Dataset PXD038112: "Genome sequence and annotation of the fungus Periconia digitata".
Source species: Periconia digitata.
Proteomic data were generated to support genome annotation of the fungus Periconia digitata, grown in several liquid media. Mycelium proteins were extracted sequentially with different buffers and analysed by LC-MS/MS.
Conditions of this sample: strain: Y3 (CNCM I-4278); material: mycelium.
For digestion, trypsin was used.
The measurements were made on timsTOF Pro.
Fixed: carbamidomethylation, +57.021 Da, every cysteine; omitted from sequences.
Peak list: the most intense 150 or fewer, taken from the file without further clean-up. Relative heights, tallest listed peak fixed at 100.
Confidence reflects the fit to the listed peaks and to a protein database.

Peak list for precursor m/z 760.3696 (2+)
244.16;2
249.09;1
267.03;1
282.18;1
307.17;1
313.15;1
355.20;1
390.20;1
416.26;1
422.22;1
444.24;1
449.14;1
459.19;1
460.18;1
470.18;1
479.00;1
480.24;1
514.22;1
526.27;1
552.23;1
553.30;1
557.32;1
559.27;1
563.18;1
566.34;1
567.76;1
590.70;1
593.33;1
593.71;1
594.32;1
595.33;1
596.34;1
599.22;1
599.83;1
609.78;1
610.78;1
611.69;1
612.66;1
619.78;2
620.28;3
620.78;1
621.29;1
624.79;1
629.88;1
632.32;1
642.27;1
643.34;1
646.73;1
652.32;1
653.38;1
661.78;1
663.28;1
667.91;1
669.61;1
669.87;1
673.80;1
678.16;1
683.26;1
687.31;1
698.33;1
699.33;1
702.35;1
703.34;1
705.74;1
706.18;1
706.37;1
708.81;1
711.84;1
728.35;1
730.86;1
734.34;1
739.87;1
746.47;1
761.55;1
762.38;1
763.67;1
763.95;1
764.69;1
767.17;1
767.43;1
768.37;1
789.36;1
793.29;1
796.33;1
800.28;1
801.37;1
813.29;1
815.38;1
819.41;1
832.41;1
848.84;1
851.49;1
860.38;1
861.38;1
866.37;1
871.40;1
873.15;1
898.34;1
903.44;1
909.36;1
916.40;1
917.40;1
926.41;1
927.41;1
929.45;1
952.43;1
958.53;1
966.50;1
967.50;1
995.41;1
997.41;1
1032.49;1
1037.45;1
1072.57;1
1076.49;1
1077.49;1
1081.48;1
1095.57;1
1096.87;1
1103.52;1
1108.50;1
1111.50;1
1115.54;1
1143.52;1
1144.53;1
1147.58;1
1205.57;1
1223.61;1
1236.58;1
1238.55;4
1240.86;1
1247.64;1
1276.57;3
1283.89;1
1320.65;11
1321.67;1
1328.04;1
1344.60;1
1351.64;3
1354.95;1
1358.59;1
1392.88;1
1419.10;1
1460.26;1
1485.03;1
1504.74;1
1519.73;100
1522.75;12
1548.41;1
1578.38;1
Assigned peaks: 244.16 -> y(2) +PK | 444.24 -> y(4) +AE | 559.27 -> y(5) +D | 789.36 -> y(7) +ET | 926.41 -> y(8) +H | 1238.55 -> y(11) +PSQ | 619.78 -> y(11)++ | 1351.64 -> y(12) +L | 711.84 -> y(13)++ +A | 282.18 -> b(3) +PAL | 594.32 -> b(6) +PSQ | 1076.49 -> b(10) | 1276.57 -> b(12) +AE | 687.31 -> b(13)++ +P | 1037.45 -> y(9)-NH3 | 1519.73 -> prec | 620.28 -> y(11)++ M+1 | 620.78 -> y(11)++ M+2 | 927.41 -> y(8) M+1 | 1077.49 -> b(10) M+1
Peptide candidates: {"PALPSQHETDAEPK": 0.90}
Elemental formula: C65H102N18O24
Calculated mass: 1518.7314 Da
Intensity explained: 69%
Cleavages seen: 9 of 13
Source protein: Large ribosomal subunit protein mL49 (PDIGIT_LOCUS11628, A0A9W4UMP2)
Residues: 83-96
Species: Periconia digitata
Residues the ladder does not order: P4-Q6, E8-T9, A11-E12